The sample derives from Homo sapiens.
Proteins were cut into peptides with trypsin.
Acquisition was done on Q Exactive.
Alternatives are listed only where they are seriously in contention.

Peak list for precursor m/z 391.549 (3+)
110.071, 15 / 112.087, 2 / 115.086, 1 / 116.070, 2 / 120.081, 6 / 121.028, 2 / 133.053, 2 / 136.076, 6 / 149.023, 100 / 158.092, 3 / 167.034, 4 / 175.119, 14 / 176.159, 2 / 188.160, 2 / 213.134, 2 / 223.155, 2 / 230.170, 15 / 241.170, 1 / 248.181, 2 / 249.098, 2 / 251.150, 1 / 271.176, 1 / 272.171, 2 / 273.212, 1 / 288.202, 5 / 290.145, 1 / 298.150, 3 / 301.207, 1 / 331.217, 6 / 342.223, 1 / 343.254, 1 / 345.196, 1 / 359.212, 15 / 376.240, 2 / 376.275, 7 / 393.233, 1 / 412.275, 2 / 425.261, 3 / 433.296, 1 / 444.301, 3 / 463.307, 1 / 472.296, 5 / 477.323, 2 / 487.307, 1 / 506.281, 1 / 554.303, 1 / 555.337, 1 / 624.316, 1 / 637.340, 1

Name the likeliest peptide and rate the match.
#1 (tmt)-EIM(ox)EHIR (high)

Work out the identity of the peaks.
ion	m/z
immonium H	110.071
immonium R-NH3	112.087
y1-NH3	158.092
y1	175.119
y3++	213.134
cleaved tag	230.170
y2-NH3	271.176
y2	288.202
a1	331.217
b1	359.212
y3	425.261
a2	444.301
b2	472.296
y4	554.303
b3-CH4SO	555.337
y5-CH4SO	637.340

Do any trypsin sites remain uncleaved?
It has none.